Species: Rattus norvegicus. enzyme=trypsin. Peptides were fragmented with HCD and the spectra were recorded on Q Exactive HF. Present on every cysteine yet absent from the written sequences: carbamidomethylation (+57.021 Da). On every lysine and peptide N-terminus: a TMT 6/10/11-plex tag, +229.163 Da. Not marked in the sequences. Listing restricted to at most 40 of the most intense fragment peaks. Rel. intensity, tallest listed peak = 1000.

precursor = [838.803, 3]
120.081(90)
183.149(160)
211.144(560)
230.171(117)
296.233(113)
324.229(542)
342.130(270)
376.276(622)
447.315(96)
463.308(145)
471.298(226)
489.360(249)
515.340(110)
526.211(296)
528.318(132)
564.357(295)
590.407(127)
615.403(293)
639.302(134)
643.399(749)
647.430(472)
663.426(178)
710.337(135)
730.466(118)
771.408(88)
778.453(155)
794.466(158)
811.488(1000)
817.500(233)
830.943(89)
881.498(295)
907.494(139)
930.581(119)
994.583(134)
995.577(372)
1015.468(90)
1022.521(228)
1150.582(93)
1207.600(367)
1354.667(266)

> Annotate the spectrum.
y1 (376.276); y2 (489.360); y3 (590.407); y4 (647.430); y5 (794.466); y6 (881.498); y7 (994.583); b3 (515.340); b4 (643.399); b6 (811.488); b8 (995.577); y5-CH4SO (730.466); y6-CH4SO (817.500); y7-CH4SO (930.581); a4 (615.403); int PED (342.130); int PSPED (526.211); int PSPEDL (639.302); cleaved tag (230.171)

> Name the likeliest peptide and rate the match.
LTAQPAPSPEDLALSM(ox)GTIK
Estimated confidence: very strong
Alternative assignments: none found

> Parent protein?
Alpha-1-inhibitor 3 (A1i3, P14046), residues 1220 to 1239; number of other genes with the same peptide: 2.

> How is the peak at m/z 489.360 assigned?
Assignment for m/z 489.360: y2, i.e. the last 2 residues (IK), charge 1+.

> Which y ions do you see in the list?
y1, y2, y3, y4, y5, y6 and y7.